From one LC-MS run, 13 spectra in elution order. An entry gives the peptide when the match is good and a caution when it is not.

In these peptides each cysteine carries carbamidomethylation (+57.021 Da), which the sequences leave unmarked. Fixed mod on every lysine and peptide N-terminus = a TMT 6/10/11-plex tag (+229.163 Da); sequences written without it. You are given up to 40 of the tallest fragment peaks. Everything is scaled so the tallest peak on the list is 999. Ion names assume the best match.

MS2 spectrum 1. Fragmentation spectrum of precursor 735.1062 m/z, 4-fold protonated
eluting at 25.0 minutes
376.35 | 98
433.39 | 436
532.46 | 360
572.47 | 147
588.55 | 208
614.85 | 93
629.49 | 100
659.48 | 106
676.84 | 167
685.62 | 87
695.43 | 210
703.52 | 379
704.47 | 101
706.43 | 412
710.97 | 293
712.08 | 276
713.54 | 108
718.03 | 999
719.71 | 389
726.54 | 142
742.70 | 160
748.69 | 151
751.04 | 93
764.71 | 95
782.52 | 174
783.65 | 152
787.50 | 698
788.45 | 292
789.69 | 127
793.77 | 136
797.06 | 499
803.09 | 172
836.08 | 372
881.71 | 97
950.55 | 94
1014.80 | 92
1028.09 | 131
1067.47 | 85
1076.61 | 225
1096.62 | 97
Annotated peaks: 376.35: y1; 433.39: y2; 532.46: y3; 614.85: y15(3+); 659.48: b4; 685.62: y17(3+); 695.43: y4; 703.52: b11(2+); 718.03: y18(3+); 719.71: b18(3+); 748.69: b19(3+); 782.52: y5; 787.50: b5; 788.45: b5 M+1; 803.09: b20(3+); 881.71: b15(2+); 1014.80: b17(2+); 1096.62: b8
Match: ETQAQPPDGDHSPGN(deam)HEQSYVGK 60% or ETQAQPPDGDHSPGNHEQ(deam)SYVGK 15% or ETQAQ(deam)PPDGDHSPGNHEQSYVGK 5% or another sequence or form 20%
The doubt is over which residue is modified.
Source protein: Peroxisomal membrane protein PEX16 (PEX16, Q9Y5Y5)

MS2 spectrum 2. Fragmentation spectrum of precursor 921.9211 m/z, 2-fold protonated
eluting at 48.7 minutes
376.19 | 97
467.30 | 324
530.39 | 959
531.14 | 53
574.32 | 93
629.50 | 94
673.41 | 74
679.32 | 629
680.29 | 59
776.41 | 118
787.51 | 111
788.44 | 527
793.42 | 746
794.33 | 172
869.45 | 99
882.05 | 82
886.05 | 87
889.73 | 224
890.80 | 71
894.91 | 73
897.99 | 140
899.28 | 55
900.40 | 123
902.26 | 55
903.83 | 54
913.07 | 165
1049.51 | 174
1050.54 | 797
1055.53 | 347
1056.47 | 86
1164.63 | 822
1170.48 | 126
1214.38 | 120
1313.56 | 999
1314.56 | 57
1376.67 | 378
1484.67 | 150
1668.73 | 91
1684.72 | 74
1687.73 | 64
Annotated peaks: 467.30: y3; 574.32: b3; 673.41: b4; 679.32: y5; 680.29: y5 M+1; 776.41: y6-17; 788.44: b5; 793.42: y6; 794.33: y6 M+1; 913.07: precursor-18(2+); 1050.54: b7; 1055.53: y8; 1056.47: y8 M+1; 1164.63: b8; 1170.48: y9; 1376.67: b10; 1484.67: y12; 1668.73: b12
Match: Q(deam)SQVDFDNPDYER 95%
Modifications: deamidation on Q1 | Matched intensity: 60% | Bonds covered: 8 of 12 | Source protein: Hypoxia-inducible factor 1-alpha inhibitor (HIF1AN, Q9NWT6)

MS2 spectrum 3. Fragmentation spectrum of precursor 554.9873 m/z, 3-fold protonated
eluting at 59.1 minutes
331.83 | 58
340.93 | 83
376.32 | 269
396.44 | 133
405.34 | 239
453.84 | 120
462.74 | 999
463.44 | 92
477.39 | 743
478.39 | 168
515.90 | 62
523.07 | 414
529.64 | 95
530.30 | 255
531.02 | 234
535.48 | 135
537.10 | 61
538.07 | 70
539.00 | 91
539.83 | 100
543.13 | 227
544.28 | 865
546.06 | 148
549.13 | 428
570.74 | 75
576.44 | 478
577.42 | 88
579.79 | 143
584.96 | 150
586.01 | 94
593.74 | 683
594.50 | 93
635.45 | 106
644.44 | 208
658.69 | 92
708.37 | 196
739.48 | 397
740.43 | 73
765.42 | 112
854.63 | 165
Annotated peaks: 340.93: b4(2+); 376.32: y1; 396.44: b5-18(2+); 405.34: b5(2+); 453.84: b6-18(2+); 462.74: b6(2+); 477.39: y2; 478.39: y2 M+1; 535.48: b7-18(2+); 544.28: b7(2+); 549.13: precursor-18(3+); 576.44: y3; 577.42: y3 M+1; 584.96: b8-18(2+); 593.74: b8(2+); 635.45: b9-18(2+); 644.44: b9(2+); 739.48: y4; 740.43: y4 M+1; 854.63: y5
Match: LLHSEN(deam)YVTK 90%
Modifications: deamidation on N6 | Matched intensity: 71% | Bonds covered: 6 of 9 | Source protein: Calcium-binding protein 39 (CAB39, Q9Y376)

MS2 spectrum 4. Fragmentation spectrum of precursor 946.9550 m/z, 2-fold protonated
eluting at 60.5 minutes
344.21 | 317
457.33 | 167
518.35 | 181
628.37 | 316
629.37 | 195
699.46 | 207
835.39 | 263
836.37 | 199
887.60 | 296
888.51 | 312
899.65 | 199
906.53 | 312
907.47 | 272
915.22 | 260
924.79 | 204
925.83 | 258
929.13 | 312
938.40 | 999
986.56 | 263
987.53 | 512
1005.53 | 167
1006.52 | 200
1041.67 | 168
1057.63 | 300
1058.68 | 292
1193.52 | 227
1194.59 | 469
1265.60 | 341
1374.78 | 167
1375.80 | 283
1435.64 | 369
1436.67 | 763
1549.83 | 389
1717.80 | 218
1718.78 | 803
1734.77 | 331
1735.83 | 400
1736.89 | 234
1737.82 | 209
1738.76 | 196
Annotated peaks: 344.21: b1; 457.33: b2; 518.35: y4; 628.37: b4; 699.46: b5; 835.39: y7; 887.60: b7; 906.53: y8; 938.40: precursor-17(2+); 986.56: b8; 1005.53: y9; 1057.63: b9; 1193.52: y11; 1374.78: b12; 1435.64: y14; 1717.80: b15
Match: NIGNAGMVAGMENNDR picked at isotope +1 99%
Modifications: only the fixed ones | Matched intensity: 38% | Bonds covered: 9 of 15 | Source protein: Inositol 1,4,5-triphosphate receptor associated 2 (IRAG2, Q12912)

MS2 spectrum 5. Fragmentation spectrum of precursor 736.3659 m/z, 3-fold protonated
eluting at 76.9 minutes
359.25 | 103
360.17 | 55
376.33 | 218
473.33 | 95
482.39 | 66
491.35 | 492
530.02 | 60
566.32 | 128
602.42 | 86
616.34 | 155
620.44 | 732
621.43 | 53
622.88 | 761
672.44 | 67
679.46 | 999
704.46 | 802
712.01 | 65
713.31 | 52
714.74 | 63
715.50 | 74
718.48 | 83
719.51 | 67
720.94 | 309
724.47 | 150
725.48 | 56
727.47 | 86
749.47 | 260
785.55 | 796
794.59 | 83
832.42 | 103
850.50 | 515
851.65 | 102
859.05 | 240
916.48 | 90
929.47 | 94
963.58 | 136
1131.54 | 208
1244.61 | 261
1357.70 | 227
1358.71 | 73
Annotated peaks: 359.25: b1; 376.33: y1; 473.33: y2-18; 482.39: y6(2+); 491.35: y2; 530.02: y7-18(2+); 566.32: b8(2+); 602.42: y3-18; 616.34: b3; 620.44: y3; 621.43: y3 M+1; 622.88: b9(2+); 679.46: b10(2+); 704.46: y10(2+); 713.31: b4; 720.94: b11-18(2+); 749.47: y4; 785.55: b12-18(2+); 794.59: b12(2+); 832.42: y5-18; 850.50: y5; 851.65: y5 M+1; 859.05: b13(2+); 929.47: b6; 963.58: y6; 1131.54: b8; 1244.61: b9; 1357.70: b10; 1358.71: b10 M+1
Match: Q(deam)PCPSESDIITEEDK 99%
Modifications: deamidation on Q1 | Matched intensity: 91% | Bonds covered: 12 of 14 | Source protein: PC4 and SFRS1-interacting protein (PSIP1, O75475)

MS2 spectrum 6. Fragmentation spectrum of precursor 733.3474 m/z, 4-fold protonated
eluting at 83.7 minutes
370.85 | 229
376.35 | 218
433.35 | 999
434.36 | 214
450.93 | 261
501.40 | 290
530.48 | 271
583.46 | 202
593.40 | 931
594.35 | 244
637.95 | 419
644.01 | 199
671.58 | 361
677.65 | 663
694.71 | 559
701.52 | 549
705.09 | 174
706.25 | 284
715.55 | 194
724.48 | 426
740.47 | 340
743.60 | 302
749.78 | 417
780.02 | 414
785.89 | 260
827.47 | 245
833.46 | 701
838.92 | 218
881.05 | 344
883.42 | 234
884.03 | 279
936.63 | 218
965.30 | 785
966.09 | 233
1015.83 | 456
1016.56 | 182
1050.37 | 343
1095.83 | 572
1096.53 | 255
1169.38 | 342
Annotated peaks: 370.85: y4(2+); 376.35: y1; 433.35: y2; 434.36: y2 M+1; 450.93: y5(2+); 501.40: y6(2+); 530.48: a3 or b7(2+); 593.40: y3; 594.35: y3 M+1; 740.47: y4; 965.30: b15(2+); 1015.83: b16(2+); 1095.83: b17(2+); 1169.38: b18(2+)
Match: CPACQNVSAHVPNTYTCFCGK picked at isotope +1 70% or CPACQNVSAHVPN(deam)TYTCFCGK 15%
The extra dalton could be deamidation or an isotope peak.
Source protein: Transcriptional repressor NF-X1 (NFX1, Q12986)

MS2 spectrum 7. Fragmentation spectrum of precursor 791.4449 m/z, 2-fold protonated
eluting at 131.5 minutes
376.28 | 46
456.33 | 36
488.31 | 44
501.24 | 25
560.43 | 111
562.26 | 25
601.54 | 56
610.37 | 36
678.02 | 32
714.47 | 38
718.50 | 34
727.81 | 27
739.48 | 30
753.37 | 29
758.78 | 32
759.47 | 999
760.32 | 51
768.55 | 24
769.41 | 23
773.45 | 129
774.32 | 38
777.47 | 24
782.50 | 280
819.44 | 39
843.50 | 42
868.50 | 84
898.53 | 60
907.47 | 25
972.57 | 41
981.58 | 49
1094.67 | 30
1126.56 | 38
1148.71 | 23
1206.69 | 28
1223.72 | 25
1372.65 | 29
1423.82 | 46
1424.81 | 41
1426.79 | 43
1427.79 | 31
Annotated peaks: 376.28: y1; 488.31: b2; 610.37: y3; 714.47: b4; 739.48: y4; 782.50: precursor-18(2+); 843.50: b5; 868.50: y5; 972.57: b6; 981.58: y6; 1094.67: y7; 1223.72: y8
Match: EQ(deam)ILEEFSK 99%
Modifications: deamidation on Q2 | Matched intensity: 26% | Bonds covered: 7 of 8 | Source protein: Heterogeneous nuclear ribonucleoprotein Q (SYNCRIP, O60506)

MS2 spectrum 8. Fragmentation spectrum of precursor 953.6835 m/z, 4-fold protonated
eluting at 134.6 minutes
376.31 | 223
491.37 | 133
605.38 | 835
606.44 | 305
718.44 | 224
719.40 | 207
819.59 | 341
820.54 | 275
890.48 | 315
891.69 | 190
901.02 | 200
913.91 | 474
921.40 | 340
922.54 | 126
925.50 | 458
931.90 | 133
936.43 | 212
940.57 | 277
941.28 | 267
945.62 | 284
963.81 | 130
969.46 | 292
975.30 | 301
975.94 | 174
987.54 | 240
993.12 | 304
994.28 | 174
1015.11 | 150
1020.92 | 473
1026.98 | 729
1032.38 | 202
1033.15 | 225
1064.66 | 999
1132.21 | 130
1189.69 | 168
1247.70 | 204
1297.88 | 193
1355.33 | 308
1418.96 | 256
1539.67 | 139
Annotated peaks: 376.31: y1; 491.37: y2; 605.38: y3; 606.44: y3 M+1; 718.44: y4; 819.59: y5; 890.48: y6; 901.02: y21(3+)
Match: ELLELGIDNEDS(ph)EHENDDDTNQSATLNDK 35% or ELLELGIDNEDSEHENDDDTNQS(ph)ATLNDK 30% or ELLELGIDNEDSEHENDDDT(ph)NQSATLNDK 10% or another sequence or form 25%
The doubt is over which residue is modified.

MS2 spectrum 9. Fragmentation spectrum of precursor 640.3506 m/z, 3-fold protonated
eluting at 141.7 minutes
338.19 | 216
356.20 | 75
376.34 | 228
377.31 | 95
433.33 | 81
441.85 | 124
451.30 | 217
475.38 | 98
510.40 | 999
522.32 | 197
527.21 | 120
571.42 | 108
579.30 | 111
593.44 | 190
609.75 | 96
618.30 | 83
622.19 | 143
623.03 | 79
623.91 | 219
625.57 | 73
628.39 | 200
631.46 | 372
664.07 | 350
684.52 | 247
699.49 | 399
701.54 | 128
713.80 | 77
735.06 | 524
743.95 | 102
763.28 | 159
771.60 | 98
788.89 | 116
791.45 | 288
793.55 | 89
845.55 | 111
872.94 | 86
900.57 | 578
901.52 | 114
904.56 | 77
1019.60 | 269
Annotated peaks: 338.19: y2; 433.33: y3-18; 451.30: y3; 510.40: y9(2+); 522.32: y4; 571.42: b3; 593.44: y5; 618.30: y11(2+); 628.39: b9(2+); 664.07: b10(2+); 684.52: b4; 699.49: b11(2+); 735.06: b12(2+); 771.60: b5; 791.45: b13(2+); 793.55: y7; 872.94: b14(2+); 900.57: b6; 901.52: b6 M+1; 904.56: y8-18; 1019.60: y9
Match: Q(deam)VLLSEPEEAAALYR 98%
Modifications: deamidation on Q1 | Matched intensity: 68% | Bonds covered: 11 of 14 | Source protein: Acylamino-acid-releasing enzyme (APEH, P13798)

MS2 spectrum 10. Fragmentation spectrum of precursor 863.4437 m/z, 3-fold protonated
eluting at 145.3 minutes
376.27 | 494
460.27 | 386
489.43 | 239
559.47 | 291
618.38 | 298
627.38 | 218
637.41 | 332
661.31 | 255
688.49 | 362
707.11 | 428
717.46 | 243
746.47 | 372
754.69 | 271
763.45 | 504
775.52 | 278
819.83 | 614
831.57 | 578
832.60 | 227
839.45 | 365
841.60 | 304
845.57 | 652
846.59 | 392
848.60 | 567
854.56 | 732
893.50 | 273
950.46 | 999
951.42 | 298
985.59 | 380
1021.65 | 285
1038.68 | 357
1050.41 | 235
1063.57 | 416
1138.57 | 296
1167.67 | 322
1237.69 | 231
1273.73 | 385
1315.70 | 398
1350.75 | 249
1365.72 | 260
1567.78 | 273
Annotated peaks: 618.38: y5; 637.41: y11(2+); 707.11: b11(2+); 746.47: y6; 754.69: b12-18(2+); 763.45: b12(2+); 819.83: b13(2+); 839.45: b14-18(2+) or b6-17; 848.60: b14(2+); 893.50: y7; 950.46: y8; 951.42: y8 M+1; 985.59: b7; 1021.65: b17(2+); 1063.57: y9; 1273.73: y11; 1315.70: b10
Match: QQVASLETNDPILGFQAT(fo)NER 35% or another sequence or form 65%

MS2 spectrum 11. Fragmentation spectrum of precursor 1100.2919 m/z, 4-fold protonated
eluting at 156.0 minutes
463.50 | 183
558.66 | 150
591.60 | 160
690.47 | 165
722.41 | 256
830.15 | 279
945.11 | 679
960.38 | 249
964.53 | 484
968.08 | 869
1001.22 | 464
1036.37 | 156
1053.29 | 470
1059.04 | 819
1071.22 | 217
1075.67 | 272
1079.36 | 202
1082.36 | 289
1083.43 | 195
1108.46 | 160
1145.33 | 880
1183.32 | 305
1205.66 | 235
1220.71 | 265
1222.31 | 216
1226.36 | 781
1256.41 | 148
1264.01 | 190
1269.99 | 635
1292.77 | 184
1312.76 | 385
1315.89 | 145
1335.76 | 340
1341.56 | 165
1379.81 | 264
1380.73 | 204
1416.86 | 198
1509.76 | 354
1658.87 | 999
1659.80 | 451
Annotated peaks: 463.50: y2; 690.47: y10(2+); 722.41: y4; 945.11: b25(3+); 964.53: y6; 1108.46: y29(3+) or y18(2+); 1145.33: b31(3+); 1183.32: b32(3+); 1205.66: y8; 1222.31: b21(2+); 1226.36: b33(3+); 1269.99: b34(3+); 1292.77: y9; 1315.89: y23(2+); 1341.56: b36(3+); 1379.81: y10; 1380.73: y10 M+1; 1416.86: b25(2+); 1509.76: b27(2+)
Match: SM(ox)IGEPTNFVHTAHVGSGDLFSGMNSVSSIQNQMQSK picked at isotope +1 55% or SMIGEPTNFVHTAHVGSGDLFSGM(ox)NSVSSIQNQMQSK picked at isotope +1 35%
The doubt is over which residue is modified.
Source protein: CDC42 small effector protein 2 (CDC42SE2, Q9NRR3)

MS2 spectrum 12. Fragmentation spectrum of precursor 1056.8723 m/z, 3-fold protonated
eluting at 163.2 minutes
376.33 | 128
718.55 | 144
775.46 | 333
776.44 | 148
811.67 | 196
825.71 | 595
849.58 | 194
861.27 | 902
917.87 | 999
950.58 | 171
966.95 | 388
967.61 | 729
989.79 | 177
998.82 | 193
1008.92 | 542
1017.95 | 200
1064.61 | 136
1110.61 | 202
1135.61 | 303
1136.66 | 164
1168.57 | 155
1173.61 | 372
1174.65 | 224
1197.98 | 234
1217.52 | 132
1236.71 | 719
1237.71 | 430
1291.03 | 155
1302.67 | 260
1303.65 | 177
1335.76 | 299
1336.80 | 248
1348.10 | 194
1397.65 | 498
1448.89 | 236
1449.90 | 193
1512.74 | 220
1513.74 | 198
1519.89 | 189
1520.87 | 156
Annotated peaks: 376.33: y1; 718.55: y4; 775.46: b5; 776.44: b5 M+1; 825.71: b13(2+); 849.58: y5; 861.27: b14(2+); 917.87: b15(2+); 950.58: y6; 966.95: b16(2+); 989.79: y16-18(2+); 998.82: y16(2+); 1017.95: b17(2+); 1064.61: y7; 1135.61: y8; 1136.66: y8 M+1; 1173.61: b9; 1174.65: b9 M+1; 1197.98: y20(2+); 1236.71: y9; 1237.71: y9 M+1; 1291.03: b22(2+); 1302.67: b10; 1303.65: b10 M+1; 1335.76: y10; 1336.80: y10 M+1; 1348.10: b23(2+); 1397.65: b24(2+); 1448.89: y11; 1449.90: y11 M+1; 1512.74: b12; 1513.74: b12 M+1; 1519.89: y12; 1520.87: y12 M+1
Match: DGQ(deam)MLPGEDEPLHALVTANTMENVK 85% or another sequence or form 15%
Modifications: deamidation on Q3 | Matched intensity: 84% | Bonds covered: 16 of 24 | Source protein: Splicing factor 1 (SF1, Q15637)

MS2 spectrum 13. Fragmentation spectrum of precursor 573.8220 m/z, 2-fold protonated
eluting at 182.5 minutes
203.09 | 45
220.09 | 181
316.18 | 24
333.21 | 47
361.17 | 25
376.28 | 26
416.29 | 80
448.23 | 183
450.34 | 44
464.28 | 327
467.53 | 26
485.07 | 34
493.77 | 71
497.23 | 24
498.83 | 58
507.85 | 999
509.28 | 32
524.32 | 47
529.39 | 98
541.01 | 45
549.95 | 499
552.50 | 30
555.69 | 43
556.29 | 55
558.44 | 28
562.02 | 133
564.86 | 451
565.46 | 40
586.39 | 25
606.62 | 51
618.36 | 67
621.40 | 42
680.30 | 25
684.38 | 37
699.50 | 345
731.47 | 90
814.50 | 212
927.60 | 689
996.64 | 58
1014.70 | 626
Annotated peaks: 203.09: y2-17; 220.09: y2; 316.18: y3-17; 333.21: y3; 416.29: b1; 448.23: y4; 529.39: b2; 558.44: a3; 564.86: precursor-18(2+); 586.39: b3; 618.36: y6; 699.50: b4; 731.47: y7; 814.50: b5; 927.60: b6; 996.64: b7-18; 1014.70: b7
Match: WIGLDLSN 99%
Modifications: only the fixed ones | Matched intensity: 55% | Bonds covered: 7 of 7 | Source protein: T-complex protein 1 subunit alpha (TCP1, P17987)

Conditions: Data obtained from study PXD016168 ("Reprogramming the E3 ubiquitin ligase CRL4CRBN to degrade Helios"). Sample organism: Homo sapiens. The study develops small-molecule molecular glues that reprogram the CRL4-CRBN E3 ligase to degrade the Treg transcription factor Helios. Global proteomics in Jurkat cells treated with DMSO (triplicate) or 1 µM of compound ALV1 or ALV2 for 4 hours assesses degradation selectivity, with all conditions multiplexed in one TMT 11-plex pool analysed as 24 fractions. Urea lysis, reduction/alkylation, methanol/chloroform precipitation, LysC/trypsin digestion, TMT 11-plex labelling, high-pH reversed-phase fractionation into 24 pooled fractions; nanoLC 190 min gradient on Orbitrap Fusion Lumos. Sample conditions: run type: fraction series; strain: Jurkat; material: cells; health: T-cell acute lymphoblastic leukemia cell line; time: 4 hours; tmt channels: vehicle (DMSO) x3, ALV1 1 µM, ALV2 1 µM; fraction: 23. Digested with trypsin. Instrument: Orbitrap Fusion Lumos, CID. Fragment tolerance: 0.5 m/z.